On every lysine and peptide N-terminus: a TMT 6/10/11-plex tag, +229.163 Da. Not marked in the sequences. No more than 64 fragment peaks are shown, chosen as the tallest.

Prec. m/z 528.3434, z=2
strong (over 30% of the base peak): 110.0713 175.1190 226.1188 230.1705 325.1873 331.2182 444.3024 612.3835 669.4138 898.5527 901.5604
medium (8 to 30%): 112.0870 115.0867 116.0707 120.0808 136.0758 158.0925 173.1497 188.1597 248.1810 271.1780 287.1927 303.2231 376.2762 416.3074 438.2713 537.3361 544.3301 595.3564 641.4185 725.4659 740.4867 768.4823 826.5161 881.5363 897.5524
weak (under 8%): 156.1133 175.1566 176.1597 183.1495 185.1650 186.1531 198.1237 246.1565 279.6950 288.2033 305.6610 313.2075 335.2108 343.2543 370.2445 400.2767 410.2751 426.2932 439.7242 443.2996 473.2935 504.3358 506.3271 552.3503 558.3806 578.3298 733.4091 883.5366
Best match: TLPAGVLR
Confidence in the match: very likely, 95%
Other possibilities: n/a
Mods: only the fixed ones
Formula: C45[13C]4H87N12[15N]O12
Intensity explained: 56%
Source protein: Dendritic cell nuclear protein 1 (DCANP1, Q8TF63)
Protein positions: 75-82
Order taken from the database: P3-G5
Ions assigned:
y1: 175.1190
b2: 444.3024
whole tag: 230.1705
b5: 669.4138
b1: 331.2182
internal PAG: 226.1188
internal PAGV: 325.1873
y6-NH3: 595.3564
y1-NH3: 158.0925
b6: 768.4823
y2-NH3: 271.1780
a2: 416.3074
y7: 725.4659
a1: 303.2231
internal PAGVL: 438.2713
imm. R-NH3: 112.0870
a5: 641.4185
a6: 740.4867
b2-H2O: 426.2932
y3-NH3: 370.2445
y2: 288.2033

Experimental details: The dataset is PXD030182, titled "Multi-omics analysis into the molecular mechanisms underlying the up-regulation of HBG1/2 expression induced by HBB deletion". Taxonomy: Homo sapiens. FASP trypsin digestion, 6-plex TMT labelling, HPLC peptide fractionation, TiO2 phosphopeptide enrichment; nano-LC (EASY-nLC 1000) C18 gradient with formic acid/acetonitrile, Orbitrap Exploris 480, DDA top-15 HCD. The sample: strain: HUDEP2; material: cells; mixed conditions: wild type and HBB knockout. Protease: trypsin. Fragmentation used: HCD.